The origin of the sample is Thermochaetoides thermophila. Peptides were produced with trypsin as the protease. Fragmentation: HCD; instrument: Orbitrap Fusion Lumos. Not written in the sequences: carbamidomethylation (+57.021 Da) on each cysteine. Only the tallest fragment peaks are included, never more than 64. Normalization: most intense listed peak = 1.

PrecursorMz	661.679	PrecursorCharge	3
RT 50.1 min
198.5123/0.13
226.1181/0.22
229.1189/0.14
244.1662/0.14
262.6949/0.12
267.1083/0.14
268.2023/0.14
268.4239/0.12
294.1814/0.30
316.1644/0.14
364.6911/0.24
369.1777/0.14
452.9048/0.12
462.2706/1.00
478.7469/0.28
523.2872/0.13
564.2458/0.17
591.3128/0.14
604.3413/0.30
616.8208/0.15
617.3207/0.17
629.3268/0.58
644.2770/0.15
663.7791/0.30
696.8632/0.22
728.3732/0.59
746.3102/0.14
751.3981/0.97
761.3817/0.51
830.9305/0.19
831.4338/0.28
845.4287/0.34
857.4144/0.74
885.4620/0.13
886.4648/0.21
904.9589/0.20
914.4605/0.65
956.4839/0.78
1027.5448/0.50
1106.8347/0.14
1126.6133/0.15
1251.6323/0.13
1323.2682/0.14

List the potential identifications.
- PPQSLLDYLVEHEPAFK - confident, 99%

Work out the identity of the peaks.
462.2706 is y4, 751.3981 is b7, 956.4839 is y8, 857.4144 is y7, 914.4605 is b8, 728.3732 is y6, 629.3268 is y16(3+), 761.3817 is b13(2+), 1027.5448 is b9, 845.4287 is b15(2+), 294.1814 is y2, 478.7469 is y8(2+), 831.4338 is y14(2+)+i, 364.6911 is y6(2+), 226.1181 is internal PQ, 696.8632 is b12(2+), 886.4648 is a8, 830.9305 is y14(2+), 617.3207 is y10(2+)+i, 1126.6133 is b10, 616.8208 is y10(2+), 591.3128 is y5, 267.1083 is internal EH, 316.1644 is internal PAF, 229.1189 is internal LD, 523.2872 is b5